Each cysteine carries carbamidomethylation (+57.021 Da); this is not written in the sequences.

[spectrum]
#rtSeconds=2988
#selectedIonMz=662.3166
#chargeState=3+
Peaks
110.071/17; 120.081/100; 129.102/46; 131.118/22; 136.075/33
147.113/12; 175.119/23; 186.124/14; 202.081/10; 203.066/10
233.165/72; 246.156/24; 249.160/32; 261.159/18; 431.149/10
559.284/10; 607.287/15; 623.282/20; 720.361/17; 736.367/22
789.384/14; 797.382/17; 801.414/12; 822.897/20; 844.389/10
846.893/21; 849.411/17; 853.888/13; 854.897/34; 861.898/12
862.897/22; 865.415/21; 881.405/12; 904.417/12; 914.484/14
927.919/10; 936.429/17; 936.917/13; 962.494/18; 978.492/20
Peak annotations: nothing assigned
Ranked matches: none found

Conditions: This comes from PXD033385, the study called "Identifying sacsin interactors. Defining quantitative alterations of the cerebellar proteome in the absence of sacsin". Species listed for the study: Homo sapiens and Mus musculus. Recorded for this sample: strain: C57BL/6; material: cerebellum; genotype: wild type; extract: whole tissue lysate (8 M urea); method: Orbitrap Exploris 480. Proteins were subjected to digestion with trypsin. The peptide ions were fragmented by HCD.